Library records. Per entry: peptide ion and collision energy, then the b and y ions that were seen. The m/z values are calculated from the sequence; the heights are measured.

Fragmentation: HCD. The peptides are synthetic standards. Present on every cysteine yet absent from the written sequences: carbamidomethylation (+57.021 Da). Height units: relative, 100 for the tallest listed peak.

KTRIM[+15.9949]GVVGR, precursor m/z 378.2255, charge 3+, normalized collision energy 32
166.108 : 1 <y3^2+>, 175.119 : 18 <y1>, 193.629 : 1 <b3^2+>, 232.140 : 15 <y2>, 250.171 : 1 <b4^2+>,
323.689 : 2 <b5^2+>, 331.209 : 43 <y3>, 352.200 : 2 <b6^2+>, 374.213 : 1 <y7^2+>, 386.251 : 1 <b3>,
401.734 : 1 <b7^2+>, 430.277 : 6 <y4>, 452.263 : 13 <y8^2+>, 487.299 : 27 <y5>, 499.335 : 1 <b4>,
502.787 : 100 <y9^2+>, 634.334 : 4 <y6>, 646.370 : 4 <b5>, 703.392 : 1 <b6>, 747.418 : 4 <y7>

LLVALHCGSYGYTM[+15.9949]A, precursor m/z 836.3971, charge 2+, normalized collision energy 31
227.175 : 68 <b2>, 237.090 : 100 <y2>, 326.244 : 25 <b3>, 338.138 : 73 <y3>, 397.281 : 27 <b4>,
501.201 : 5 <y4>, 510.365 : 10 <b5>, 558.223 : 4 <y5>, 586.300 : 6 <b11^2+>, 647.424 : 37 <b6>,
667.832 : 1 <b12^2+>, 718.356 : 6 <b13^2+>, 721.286 : 4 <y6>, 807.455 : 22 <b7>, 864.476 : 14 <b8>,
951.508 : 29 <b9>, 1025.370 : 2 <y9>, 1114.571 : 23 <b10>, 1162.429 : 5 <y10>, 1171.593 : 70 <b11>,
1275.513 : 3 <y11>, 1334.656 : 46 <b12>, 1346.550 : 7 <y12>, 1435.704 : 13 <b13>, 1445.619 : 3 <y13>

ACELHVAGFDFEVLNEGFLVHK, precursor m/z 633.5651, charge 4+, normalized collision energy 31
147.113 : 19 <y1>, 215.136 : 16 <y5^3+>, 232.075 : 41 <b2>, 284.172 : 64 <y2>, 306.134 : 18 <b5^2+>,
355.668 : 10 <b6^2+>, 361.118 : 8 <b3>, 383.240 : 25 <y3>, 415.232 : 6 <y7^2+>, 472.253 : 27 <y8^2+>,
474.202 : 5 <b4>, 477.926 : 4 <y12^3+>, 493.232 : 6 <b9^2+>, 496.324 : 21 <y4>, 528.795 : 36 <y9^2+>,
550.745 : 48 <b10^2+>, 578.330 : 23 <y10^2+>, 611.261 : 34 <b5>, 624.279 : 28 <b11^2+>, 642.851 : 15 <y11^2+>,
686.686 : 7 <y18^3+>, 688.801 : 57 <b12^2+>, 700.414 : 76 <y6>, 710.329 : 21 <b6>, 716.385 : 14 <y12^2+>,
738.335 : 13 <b13^2+>, 767.395 : 14 <y20^3+>, 773.899 : 11 <y13^2+>, 781.366 : 20 <b7>, 820.739 : 6 <y21^3+>,
829.457 : 43 <y7>, 838.388 : 19 <b8>, 875.944 : 5 <y15^2+>, 911.462 : 19 <y16^2+>, 943.500 : 100 <y8>,
985.456 : 14 <b9>, 1056.584 : 47 <y9>, 1100.483 : 42 <b10>, 1155.652 : 13 <y10>, 1247.551 : 14 <b11>,
1376.594 : 24 <b12>

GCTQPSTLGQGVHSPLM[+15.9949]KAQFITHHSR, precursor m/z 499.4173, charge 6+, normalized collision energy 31
175.119 : 37 <y1>, 200.109 : 26 <y3^2+>, 218.059 : 77 <b2>, 262.151 : 28 <y2>, 268.638 : 12 <y4^2+>,
319.107 : 15 <b3>, 319.162 : 15 <y5^2+>, 375.704 : 5 <y6^2+>, 399.210 : 53 <y3>, 447.166 : 31 <b4>,
449.238 : 19 <y7^2+>, 457.903 : 7 <y11^3+>, 513.267 : 33 <y8^2+>, 527.949 : 23 <y13^3+>, 536.269 : 45 <y4>,
556.959 : 14 <y14^3+>, 602.646 : 40 <y15^3+>, 612.833 : 27 <y10^2+>, 637.316 : 59 <y5>, 654.676 : 44 <y17^3+>,
686.351 : 19 <y11^2+>, 716.369 : 100 <y19^3+>, 750.401 : 32 <y6>, 754.064 : 13 <y20^3+>, 791.420 : 30 <y13^2+>,
834.936 : 26 <y14^2+>, 897.469 : 22 <y7>, 903.465 : 11 <y15^2+>, 1025.528 : 19 <y8>

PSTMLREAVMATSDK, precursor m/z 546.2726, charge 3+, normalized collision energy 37
147.113 : 100 <y1>, 175.090 : 3 <y3^2+>, 185.092 : 30 <b2>, 262.140 : 50 <y2>, 286.140 : 6 <b3>,
349.172 : 60 <y3>, 443.726 : 16 <b8^2+>, 450.219 : 41 <y4>, 493.260 : 11 <b9^2+>, 521.257 : 27 <y5>,
610.819 : 12 <y11^2+>, 652.297 : 38 <y6>, 676.339 : 14 <y12^2+>, 726.863 : 47 <y13^2+>, 770.379 : 96 <y14^2+>,
886.445 : 12 <b8>, 951.445 : 6 <y9>, 985.514 : 22 <b9>